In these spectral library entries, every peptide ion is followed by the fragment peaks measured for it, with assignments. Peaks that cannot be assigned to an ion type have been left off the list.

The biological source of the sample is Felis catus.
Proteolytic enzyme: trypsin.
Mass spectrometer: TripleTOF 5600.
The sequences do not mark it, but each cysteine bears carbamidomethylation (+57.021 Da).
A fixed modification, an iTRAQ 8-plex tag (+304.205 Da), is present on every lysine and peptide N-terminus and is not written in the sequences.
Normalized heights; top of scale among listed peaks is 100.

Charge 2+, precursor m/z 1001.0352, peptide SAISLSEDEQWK
  451.314;100 <y1>
  576.360;98 <b3>
  463.275;68 <b2>
  392.238;47 <b1>
  663.390;39 <b4>
  637.397;39 <y2>
  776.480;36 <b5>
  894.488;34 <y4>
  1107.566;33 <b8>
  305.209;32 <tag ion>
  1364.686;28 <b10>
  863.511;22 <b6>
  1425.707;21 <y9>
  548.376;21 <a3>
  974.542;19 <b7-H2O>
  992.555;19 <b7>
  758.456;17 <b5-H2O>
  1346.671;16 <b10-H2O>
  645.393;15 <b4-H2O>
  159.091;15 <W immonium>
  1225.615;14 <y7>
  765.449;13 <y3>
  1236.640;13 <b9>
Conf.: almost certain, 99%

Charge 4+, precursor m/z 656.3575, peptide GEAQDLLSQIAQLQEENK
  451.317;100 <y1>
  805.390;49 <b5>
  918.475;39 <b6>
  305.210;26 <tag ion>
  491.278;22 <b2>
  329.179;14 <int. LSQ>
  565.370;14 <y2>
  805.439;11 <y4-H2O>
  313.185;11 <int. QIA>
  694.392;11 <y3>
  562.315;10 <b3>
  823.433;9 <y4>
  362.230;9 <b1>
  400.216;8 <int. SQIA>
  690.371;8 <b4>
Conf.: almost certain, 99%

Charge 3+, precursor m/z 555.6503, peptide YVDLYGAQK
  682.365;100 <b3>
  136.077;54 <Y immonium>
  468.275;38 <b1>
  795.455;25 <b4>
  451.319;25 <y1>
  707.425;11 <y4>
  305.213;11 <tag ion>
  562.345;9 <y2-NH3>
  440.276;8 <a1>
  579.376;7 <y2>
  567.341;7 <b2>
  561.365;4 <y2-H2O>
  1015.530;3 <b6>
  539.336;3 <a2>
  650.398;2 <y3>
  958.512;2 <b5>
Conf.: almost certain, 99%

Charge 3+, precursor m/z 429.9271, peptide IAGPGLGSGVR
  475.260;100 <y5>
  645.362;67 <y7>
  418.293;66 <b1>
  546.352;53 <b3>
  305.211;48 <tag ion>
  175.119;28 <y1>
  155.082;26 <int. GP>
  390.299;23 <a1>
  588.339;19 <y6>
  489.335;16 <b2>
  127.087;16 <int. GP-CO>
  212.102;15 <int. GPG>
  158.092;12 <y1-NH3>
  129.101;10 <int. GV-CO>
  700.424;10 <b5>
  184.070;9 <int. GSG-H2O>
  418.245;8 <y4>
  157.096;7 <int. GV>
  742.428;7 <y8>
  458.240;6 <y5-NH3>
  799.445;6 <y9>
  112.085;5 <R-NH3 immonium>
  257.161;5 <y2-NH3>
  331.203;5 <y3>
  870.465;5 <y10>
  314.177;5 <y3-NH3>
  171.113;4 <int. GL>
  401.220;4 <y4-NH3>
  202.079;4 <int. GSG>
  301.150;4 <int. GSGV>
Conf.: almost certain, 99%

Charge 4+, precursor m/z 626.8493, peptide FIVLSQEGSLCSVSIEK
  664.429;100 <b3>
  565.360;86 <b2>
  452.277;69 <b1>
  451.316;53 <y1>
  580.356;47 <y2>
  305.209;17 <tag ion>
  693.439;10 <y3>
  424.279;10 <a1>
  1247.693;9 <b9-H2O>
  201.122;8 <int. LS>
  537.369;8 <a2>
  992.600;5 <b6>
  1121.650;4 <b7>
  777.515;4 <b4>
  966.579;4 <y6>
  636.438;4 <a3>
  974.597;4 <b6-H2O>
Conf.: almost certain, 99%